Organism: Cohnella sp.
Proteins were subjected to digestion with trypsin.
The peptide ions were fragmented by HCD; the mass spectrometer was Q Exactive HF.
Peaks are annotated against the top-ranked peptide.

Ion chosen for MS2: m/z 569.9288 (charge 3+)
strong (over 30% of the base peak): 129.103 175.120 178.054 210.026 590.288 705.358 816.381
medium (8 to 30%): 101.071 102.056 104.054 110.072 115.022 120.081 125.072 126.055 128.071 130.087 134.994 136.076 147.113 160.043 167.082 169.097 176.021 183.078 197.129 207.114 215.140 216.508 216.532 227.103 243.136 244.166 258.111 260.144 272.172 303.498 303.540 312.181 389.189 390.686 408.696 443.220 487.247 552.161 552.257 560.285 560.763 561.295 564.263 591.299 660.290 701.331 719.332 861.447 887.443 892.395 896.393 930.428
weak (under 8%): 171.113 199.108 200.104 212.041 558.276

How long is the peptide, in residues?
Number of residues: 13.

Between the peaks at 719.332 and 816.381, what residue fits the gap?
The gap amounts to 97.049; the matching residue is proline (P) at residue mass 97.053.

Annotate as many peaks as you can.
175.120,y_1 +R
312.181,y_2 +H
443.220,y_3 +M
590.288,y_4 +F
719.332,y_5 +E
816.381,y_6 +P
408.696,y_6 2+
930.428,y_7 +N
260.144,b_2 +MK
389.189,b_3 +E
892.395,b_7
102.056,imm E
104.054,imm M
110.072,imm H
120.081,imm F

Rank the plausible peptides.
MKELEM[Oxidation]NPEFMHR
Confidence in the match: firm, 98%
Alternatives: none

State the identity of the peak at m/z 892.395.
m/z 892.395 is due to b_7, that is, the first 7 residues (MKELEMN), charge 1+.

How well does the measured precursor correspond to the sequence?
Error in ppm: +3.9 (calculated m/z 569.9266).

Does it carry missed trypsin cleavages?
1 in total, after K2.

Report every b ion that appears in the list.
b2, b3 and b7.